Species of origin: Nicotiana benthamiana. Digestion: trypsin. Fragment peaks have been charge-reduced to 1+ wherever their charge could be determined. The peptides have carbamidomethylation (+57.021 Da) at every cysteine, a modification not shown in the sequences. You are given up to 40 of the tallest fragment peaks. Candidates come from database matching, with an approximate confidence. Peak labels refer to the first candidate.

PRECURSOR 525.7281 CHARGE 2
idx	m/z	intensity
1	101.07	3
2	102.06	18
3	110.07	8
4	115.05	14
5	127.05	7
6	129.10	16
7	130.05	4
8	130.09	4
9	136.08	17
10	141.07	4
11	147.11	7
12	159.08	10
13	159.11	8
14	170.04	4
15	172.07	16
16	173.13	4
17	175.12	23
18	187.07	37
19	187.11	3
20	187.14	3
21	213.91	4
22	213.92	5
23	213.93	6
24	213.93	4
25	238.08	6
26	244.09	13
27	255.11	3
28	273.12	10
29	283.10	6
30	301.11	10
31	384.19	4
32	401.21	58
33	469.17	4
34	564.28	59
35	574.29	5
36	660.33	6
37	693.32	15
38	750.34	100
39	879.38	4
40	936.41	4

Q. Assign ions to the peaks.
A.
175.12,y1
401.21,y3
564.28,y4
693.32,y5
750.34,y6
879.38,y7
936.41,y8
115.05,b2
172.07,b3
301.11,b4
384.19,y3-NH3
283.10,b4-H2O
469.17,b6-H2O
273.12,a4
159.08,int(GE-CO)
187.07,int(GE)
244.09,int(GGE)
102.06,imm(E)
136.08,imm(Y)

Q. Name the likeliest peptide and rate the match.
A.
#1 GGGEGEYPER 99%

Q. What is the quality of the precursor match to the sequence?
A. Error in ppm: +0.2 (calculated m/z 525.7280).

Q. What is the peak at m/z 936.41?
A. The peak at m/z 936.41 is assigned to y8, which represents the last 8 residues (GEGEYPER), charge 1+.

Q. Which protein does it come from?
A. Zinc finger CCCH domain-containing protein 32-like isoform X1 (LOC104248293, A0A1U7YVN8, Nicotiana sylvestris), residues 88 to 97 (other genes whose proteins hold it: 1).

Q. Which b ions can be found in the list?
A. b2, b3 and b4.